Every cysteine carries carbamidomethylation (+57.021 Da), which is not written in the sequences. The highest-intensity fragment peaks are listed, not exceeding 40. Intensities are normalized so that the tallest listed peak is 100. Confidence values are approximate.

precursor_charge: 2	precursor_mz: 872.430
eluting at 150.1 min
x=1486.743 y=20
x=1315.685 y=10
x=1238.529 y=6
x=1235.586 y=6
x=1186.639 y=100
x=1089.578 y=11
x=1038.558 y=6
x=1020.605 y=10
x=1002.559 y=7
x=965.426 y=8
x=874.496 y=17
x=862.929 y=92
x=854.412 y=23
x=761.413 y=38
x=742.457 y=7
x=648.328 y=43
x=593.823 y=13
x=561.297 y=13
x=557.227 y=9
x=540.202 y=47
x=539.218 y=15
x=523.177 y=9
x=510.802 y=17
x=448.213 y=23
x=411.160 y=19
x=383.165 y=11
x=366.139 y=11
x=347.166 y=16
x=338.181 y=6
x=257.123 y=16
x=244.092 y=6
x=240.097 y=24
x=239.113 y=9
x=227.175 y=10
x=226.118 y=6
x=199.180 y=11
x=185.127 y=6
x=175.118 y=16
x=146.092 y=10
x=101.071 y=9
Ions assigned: 175.118 y1; 347.166 y3; 448.213 y4; 561.297 y5; 648.328 y6; 761.413 y7; 874.496 y8; 1002.559 y9; 1089.578 y10; 1186.639 y11; 593.823 y11^2+; 1315.685 y12; 1486.743 y14; 257.123 b2; 557.227 b5; 239.113 b2-18; 240.097 b2-17; 411.160 b4-17; 539.218 b5-18; 540.202 b5-17; 965.426 b9-17; 101.071 a1; 862.929 parent-18^2+; 199.180 internal IL-28; 227.175 internal IL; 244.092 internal NE
Best hit: QQGNEPSQILSLTGDR isolated at M+1
P(correct): 90%
Mods: none
Calculated mass: 1741.8595 Da
Cleavages seen: 12 of 15
Organism: Homo sapiens
Neutral mass: 1742.845 Da (M+1 peak)

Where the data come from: The sample was obtained from Homo sapiens. Digested with trypsin. Fragmentation was carried out by HCD.